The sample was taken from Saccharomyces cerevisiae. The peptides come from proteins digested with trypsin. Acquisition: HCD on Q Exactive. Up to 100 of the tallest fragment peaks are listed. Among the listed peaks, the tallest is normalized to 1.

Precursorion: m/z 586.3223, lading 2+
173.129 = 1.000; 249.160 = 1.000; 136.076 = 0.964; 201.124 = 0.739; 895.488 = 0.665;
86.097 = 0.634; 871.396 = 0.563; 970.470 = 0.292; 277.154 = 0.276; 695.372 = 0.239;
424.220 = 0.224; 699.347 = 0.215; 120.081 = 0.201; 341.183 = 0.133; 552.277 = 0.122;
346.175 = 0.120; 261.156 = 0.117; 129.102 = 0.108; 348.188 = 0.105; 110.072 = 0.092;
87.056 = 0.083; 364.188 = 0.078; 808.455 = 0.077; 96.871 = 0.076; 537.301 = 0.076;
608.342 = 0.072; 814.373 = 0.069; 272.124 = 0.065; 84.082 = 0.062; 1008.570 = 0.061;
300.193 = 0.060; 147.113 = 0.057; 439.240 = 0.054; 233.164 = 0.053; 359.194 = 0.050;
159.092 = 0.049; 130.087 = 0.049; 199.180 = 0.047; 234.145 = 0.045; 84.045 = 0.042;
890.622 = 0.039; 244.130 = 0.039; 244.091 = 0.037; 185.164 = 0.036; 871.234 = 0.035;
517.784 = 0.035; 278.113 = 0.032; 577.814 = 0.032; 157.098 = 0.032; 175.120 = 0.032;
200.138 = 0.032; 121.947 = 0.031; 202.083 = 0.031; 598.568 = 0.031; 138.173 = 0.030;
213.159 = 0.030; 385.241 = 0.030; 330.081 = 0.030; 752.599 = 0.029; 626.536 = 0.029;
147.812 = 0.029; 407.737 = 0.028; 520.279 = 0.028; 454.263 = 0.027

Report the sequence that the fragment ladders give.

A neutral mass of 1170.630 Da follows from the precursor at m/z 586.3223 with charge 2+.

y series | from C-terminus | start H2O + H+ (19.018):
y1 147.113: +128.095 = K
y2 261.156: +114.043 = N
y3 424.220: +163.064 = Y
y4 537.301: +113.081 = L/I
y5 608.342: +71.041 = A
y6 695.372: +87.030 = S
y7 808.455: +113.083 = L/I
y8 895.488: +87.033 = S
y9 1008.570: +113.082 = L/I
From: last y ion; to: whole peptide (MH+); difference: 163.07 = Y

b ions read from the N-terminal end; the starting point is a proton (1.007):
b2 277.154: +276.147 = a gap, perhaps L/I + Y
b3 364.188: +87.034 = S

The peptide that matches is YLSLSAIYNK, with a calculated mass of 1170.628 Da. The mass differences alone cannot distinguish L from I.

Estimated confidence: 99%
What each peak is:
ion	m/z
y1	147.113
y2	261.156
y3	424.220
y4	537.301
y5	608.342
y6	695.372
y6++	348.188
y7	808.455
y8	895.488
y9	1008.570
b2	277.154
b3	364.188
y1-H2O	129.102
y1-NH3	130.087
y2-NH3	244.130
y4-NH3	520.279
y8-H2O++	439.240
b3-H2O	346.175
a2	249.160
p-NH3++	577.814
LS-CO internal	173.129
LS internal	201.124
YN internal	278.113
SLSA internal	359.194
LSAI internal	385.241
immonium K-NH3	84.082
immonium L/I	86.097
immonium N	87.056
immonium Y	136.076